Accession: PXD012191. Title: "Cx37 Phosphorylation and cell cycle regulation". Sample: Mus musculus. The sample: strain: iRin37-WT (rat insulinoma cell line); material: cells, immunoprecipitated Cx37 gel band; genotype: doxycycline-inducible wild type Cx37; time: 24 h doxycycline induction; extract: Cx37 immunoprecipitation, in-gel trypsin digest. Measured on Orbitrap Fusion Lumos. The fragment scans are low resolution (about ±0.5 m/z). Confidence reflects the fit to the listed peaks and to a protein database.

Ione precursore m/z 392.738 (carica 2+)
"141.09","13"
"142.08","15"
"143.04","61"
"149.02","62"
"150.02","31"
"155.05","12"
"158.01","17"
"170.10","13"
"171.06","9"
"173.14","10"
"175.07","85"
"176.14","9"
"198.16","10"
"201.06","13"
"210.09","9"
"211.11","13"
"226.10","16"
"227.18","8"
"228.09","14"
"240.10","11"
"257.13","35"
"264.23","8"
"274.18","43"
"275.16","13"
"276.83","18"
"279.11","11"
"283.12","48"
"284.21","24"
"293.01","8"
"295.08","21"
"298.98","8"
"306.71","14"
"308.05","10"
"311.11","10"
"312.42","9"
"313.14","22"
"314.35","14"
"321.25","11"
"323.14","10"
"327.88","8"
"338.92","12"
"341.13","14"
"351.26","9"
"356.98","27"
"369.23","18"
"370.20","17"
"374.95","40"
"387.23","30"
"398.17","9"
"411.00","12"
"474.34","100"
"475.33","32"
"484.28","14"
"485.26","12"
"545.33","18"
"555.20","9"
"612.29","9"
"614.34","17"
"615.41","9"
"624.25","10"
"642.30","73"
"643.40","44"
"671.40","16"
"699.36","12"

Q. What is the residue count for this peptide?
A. 7 amino acid residues.

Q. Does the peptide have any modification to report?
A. Yes, it has acetylation on K4.

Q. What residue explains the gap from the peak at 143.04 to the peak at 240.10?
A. The difference is 97.06, which corresponds to proline (P), residue mass 97.05.

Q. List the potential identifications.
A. AAPK[+42.0106]TVR 95%

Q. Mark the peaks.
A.
y1 175.07
y2 274.18
y4 545.33
y5 642.30
b2 143.04
b3 240.10
y1-17 158.01
y2-17 257.13

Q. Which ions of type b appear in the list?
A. b2 and b3.

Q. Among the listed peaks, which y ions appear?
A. y1, y2, y4 and y5.